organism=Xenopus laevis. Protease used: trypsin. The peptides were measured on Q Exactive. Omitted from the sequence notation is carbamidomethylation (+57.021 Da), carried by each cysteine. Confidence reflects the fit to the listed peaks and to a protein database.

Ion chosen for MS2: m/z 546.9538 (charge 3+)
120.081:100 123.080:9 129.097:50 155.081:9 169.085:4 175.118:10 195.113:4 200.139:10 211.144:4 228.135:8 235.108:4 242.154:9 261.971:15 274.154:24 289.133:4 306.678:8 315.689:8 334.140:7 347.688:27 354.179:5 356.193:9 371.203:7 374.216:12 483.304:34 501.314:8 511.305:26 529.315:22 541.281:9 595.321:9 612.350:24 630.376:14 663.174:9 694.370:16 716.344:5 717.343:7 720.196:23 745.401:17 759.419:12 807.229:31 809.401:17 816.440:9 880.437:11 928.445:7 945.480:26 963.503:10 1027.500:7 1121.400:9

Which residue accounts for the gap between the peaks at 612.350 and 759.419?
Gap 147.069: phenylalanine (F), residue mass 147.068.

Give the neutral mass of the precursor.
1637.840 Da, calculated as (m/z − 1.00728) × 3.

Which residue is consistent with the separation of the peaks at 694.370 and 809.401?
For a gap of 115.031, the match is aspartate (D), with residue mass 115.027.

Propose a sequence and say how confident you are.
KQNIQFADFPM(+15.99)RK [high]

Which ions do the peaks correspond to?
b2-H2O^2 120.081 | y4-CH4SO 483.304 | y5^2 347.688 | b8 945.480 | b5 612.350 | y4^2 274.154 | y6-CH4SO 745.401 | y6 809.401 | y5 694.370 | y5-CH4SO 630.376 | b6 759.419 | y7 880.437 | internal NI-CO 200.139 | y8-CH4SO 963.503 | b5-NH3 595.321 | y4-CH4SO^2 242.154 | internal QNI 356.193 | y7-CH4SO 816.440 | prec-NH3^3 541.281 | b5^2 306.678 | internal NI 228.135 | y5-CH4SO^2 315.689 | b3 371.203 | internal FAD 334.140 | y8 1027.500 | b8-NH3 928.445 | b3-NH3 354.179

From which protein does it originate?
Vitellogenin-A1 (LOC108714181, A0A1L8GLM1), residues 695 to 707.

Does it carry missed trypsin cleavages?
2, located after K1 and R12.

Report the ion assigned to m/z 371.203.
m/z 371.203 is labelled b3, which refers to the first 3 residues (KQN), charge 1+.

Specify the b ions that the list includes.
b3, b5, b6 and b8.